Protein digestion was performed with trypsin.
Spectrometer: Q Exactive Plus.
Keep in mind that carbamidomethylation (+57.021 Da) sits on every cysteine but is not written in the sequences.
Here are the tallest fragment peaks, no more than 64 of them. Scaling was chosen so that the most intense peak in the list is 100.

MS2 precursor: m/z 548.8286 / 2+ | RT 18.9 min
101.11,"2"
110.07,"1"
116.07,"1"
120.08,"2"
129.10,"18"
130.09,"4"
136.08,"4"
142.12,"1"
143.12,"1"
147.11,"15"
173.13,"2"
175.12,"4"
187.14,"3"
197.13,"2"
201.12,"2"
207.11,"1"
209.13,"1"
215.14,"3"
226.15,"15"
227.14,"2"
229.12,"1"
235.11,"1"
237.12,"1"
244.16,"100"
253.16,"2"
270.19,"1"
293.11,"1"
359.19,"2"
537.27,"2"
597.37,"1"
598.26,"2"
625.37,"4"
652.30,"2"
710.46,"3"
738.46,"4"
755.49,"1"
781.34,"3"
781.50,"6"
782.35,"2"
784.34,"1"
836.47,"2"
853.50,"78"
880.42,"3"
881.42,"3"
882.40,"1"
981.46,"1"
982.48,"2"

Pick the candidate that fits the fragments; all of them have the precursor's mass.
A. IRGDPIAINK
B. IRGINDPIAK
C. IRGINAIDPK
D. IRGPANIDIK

IRGINAIDPK, candidate C.

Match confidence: 99%
Peak identities:
  101.11 imm. K
  129.10 y(1)-H2O
  130.09 y(1)-NH3
  147.11 y(1)
  201.12 int(ID-CO)
  226.15 y(2)-H2O
  227.14 y(2)-NH3
  229.12 int(ID)
  244.16 y(2)
  253.16 b(2)-NH3
  270.19 b(2)
  359.19 y(3)
  625.37 b(6)
  710.46 a(7)
  738.46 b(7)
  836.47 b(8)-NH3
  853.50 b(8)
Likely also present: ITVEDYAQR (2+, m/z 547.78): y(1) 175.12, b(2) 215.14, y(4) 537.27, y(5) 652.30, y(7) 880.42, y(8) 981.46